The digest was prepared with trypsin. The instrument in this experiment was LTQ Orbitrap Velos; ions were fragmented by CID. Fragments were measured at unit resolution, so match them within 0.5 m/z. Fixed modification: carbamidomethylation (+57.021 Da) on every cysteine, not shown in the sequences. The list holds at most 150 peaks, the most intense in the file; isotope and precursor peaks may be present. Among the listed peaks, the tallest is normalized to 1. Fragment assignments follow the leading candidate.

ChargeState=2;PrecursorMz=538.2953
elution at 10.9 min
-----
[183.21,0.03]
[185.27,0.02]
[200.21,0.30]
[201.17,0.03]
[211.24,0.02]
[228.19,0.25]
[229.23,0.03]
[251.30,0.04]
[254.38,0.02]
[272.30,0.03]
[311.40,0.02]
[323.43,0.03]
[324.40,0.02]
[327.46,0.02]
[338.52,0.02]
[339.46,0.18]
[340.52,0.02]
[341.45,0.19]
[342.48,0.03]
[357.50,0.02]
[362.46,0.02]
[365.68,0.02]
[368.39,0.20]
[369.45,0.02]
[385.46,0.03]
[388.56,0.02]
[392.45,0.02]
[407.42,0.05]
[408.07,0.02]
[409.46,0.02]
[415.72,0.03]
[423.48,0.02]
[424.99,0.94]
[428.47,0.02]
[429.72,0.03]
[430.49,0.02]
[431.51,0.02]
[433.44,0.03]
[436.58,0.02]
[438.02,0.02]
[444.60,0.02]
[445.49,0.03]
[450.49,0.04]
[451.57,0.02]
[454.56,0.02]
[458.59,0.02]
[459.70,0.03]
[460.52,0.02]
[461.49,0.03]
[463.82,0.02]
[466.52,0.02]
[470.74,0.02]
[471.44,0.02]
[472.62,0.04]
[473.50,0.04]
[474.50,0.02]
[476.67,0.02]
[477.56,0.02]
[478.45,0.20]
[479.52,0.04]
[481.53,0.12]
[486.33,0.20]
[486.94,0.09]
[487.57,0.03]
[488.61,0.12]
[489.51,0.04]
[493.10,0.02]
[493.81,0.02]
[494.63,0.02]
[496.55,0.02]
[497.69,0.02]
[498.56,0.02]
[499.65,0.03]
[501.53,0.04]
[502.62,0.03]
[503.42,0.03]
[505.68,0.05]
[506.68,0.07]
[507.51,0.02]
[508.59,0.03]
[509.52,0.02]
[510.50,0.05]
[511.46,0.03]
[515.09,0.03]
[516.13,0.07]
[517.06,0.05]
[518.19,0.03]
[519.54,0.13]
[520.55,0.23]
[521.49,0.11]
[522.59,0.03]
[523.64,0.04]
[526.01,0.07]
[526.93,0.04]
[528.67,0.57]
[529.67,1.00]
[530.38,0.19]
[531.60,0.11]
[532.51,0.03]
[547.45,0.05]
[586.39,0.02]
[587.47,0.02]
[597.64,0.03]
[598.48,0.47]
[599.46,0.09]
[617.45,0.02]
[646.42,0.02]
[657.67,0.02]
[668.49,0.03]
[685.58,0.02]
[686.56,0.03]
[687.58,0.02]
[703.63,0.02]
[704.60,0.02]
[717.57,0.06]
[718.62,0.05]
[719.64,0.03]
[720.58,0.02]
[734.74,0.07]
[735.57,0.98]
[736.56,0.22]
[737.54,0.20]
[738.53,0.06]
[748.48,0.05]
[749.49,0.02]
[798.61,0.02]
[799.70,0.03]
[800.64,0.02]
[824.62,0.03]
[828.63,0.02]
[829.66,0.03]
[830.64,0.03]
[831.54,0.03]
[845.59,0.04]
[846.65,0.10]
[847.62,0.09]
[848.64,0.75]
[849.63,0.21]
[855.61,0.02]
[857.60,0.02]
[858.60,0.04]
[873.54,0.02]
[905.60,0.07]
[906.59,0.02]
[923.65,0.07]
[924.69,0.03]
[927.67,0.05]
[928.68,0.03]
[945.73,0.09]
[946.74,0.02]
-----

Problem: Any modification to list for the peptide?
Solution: Yes; a heavy SILAC label on K10.

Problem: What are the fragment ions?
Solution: a2 (200.21); b2-17 (211.24); b2 (228.19); b3-18 (323.43); y3 (339.46); b3 (341.45); y7^2 (368.39); y8^2 (424.99); b4-17 (461.49); b4 (478.45); b4 M+1 (479.52); y9^2 (481.53); parent-18^2 (529.67); y6 (598.48); y6 M+1 (599.46); y7-18 (717.57); y7 (735.57); y7 M+1 (736.56); b7 (737.54); b7 M+1 (738.53); b8 (824.62); y8 (848.64); y8 M+1 (849.63); b9-18 (905.60); b9 (923.65); b9 M+1 (924.69)

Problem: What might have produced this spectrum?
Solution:
1) NIIHGSDSVK(+6), 99%

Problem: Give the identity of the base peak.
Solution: That peak, m/z 529.67, is parent-18^2: the whole peptide after loss of water.